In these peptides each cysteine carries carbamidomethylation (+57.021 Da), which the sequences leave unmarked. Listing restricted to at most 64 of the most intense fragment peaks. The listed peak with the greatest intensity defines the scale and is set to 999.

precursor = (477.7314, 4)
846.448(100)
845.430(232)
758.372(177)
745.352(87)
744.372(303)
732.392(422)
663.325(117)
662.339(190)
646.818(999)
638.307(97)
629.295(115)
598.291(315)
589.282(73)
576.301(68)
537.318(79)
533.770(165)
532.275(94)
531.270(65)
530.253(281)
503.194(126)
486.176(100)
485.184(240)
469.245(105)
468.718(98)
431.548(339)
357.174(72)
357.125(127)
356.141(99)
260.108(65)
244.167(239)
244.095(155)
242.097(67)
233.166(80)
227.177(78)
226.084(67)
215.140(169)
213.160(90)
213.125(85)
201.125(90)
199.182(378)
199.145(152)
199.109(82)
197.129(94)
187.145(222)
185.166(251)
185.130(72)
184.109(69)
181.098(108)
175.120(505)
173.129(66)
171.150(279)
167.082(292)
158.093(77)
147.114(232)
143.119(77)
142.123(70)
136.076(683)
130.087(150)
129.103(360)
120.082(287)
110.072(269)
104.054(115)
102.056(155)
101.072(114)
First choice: QMNELPEEERDAYKR
P(correct): 0.99
Mods: none | Chemical formula: C79H126N24O29S | Precursor mass error: +6.4 ppm | Bond coverage: 8 of 14 | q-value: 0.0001 | Protein: Mitochondrial 37S ribosomal protein PET123 (CAALFM_C600550WA, Q59NG6) | Protein positions: 86-100 | Taxon: Candida albicans | Neutral mass: 1906.896 Da | Order taken from the database: Q1-M2, N3-E4, E9-D11, A12-K14
Peak assignments: y1 at 175.120, y4 at 537.318, y7++ at 469.245, y8++ at 533.770, y9++ at 598.291, y10++ at 646.818, y10+++ at 431.548, b2 at 260.108, b4 at 503.194, y1-NH3 at 158.093, y9-H2O++ at 589.282, y10-NH3++ at 638.307, b2-H2O at 242.097, b3-H2O at 356.141, b3-NH3 at 357.125, b4-H2O at 485.184, a1 at 101.072, imm E at 102.056, imm M at 104.054, imm Y at 136.076

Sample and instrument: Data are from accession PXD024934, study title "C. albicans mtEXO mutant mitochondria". The sample analysed here came from Candida albicans. Experimental condition: material: isolated mitochondria; extract: FASP trypsin digest. The protease used was trypsin. Spectra from LTQ Orbitrap Elite, fragmentation method HCD.